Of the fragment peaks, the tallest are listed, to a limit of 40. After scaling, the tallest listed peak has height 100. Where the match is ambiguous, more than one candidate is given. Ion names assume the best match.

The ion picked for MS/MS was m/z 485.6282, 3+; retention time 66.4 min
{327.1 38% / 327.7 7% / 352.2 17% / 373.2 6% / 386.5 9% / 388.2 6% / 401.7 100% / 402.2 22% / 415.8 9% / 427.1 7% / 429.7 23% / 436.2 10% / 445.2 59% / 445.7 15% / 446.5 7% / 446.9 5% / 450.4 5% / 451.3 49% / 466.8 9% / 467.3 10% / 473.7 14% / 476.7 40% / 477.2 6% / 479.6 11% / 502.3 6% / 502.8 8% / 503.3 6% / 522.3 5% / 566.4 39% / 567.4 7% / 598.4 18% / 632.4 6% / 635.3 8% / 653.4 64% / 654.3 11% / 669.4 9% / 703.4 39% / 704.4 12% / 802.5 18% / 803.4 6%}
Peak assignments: y1 +K[TMTpro] 451.3; y2 +D 566.4; y3 +S 653.4; y3^2 327.1; b3 +[TMTpro]-LVD 632.4; b4 +A 703.4; b4^2 352.2; b5 +V 802.5; b5^2 401.7; b6^2 +S 445.2; b7^2 +D 502.8; y3-18 635.3; y2 13C 567.4; y3 13C 654.3; b4 13C 704.4; b5 13C 803.4
Plausible peptides:
1) [TMTpro]-LVDAVSDK[TMTpro] | high
Formula: C52[13C]14H113N11[15N]4O20 | Calculated monoisotopic mass: 1453.8637 Da | Precursor error: -0.7 ppm | Matched intensity: 64% | Protein match: DUF5304 domain-containing protein (KY5_2112c, A0A291Q5Q9) | Protein's organism: Streptomyces formicae | Observed mass: 1453.863 Da | Stretches of unproven order: L1-D3

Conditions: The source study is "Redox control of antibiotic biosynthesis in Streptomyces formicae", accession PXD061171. The sample was sourced from Streptomyces formicae. Sample conditions: material: whole-cell biomass; medium: SFM agar; time: 5 days growth. Proteolytic enzyme: trypsin. Instrument and fragmentation method: Orbitrap Eclipse, CID. Expect fragment mass errors of up to 0.5 m/z.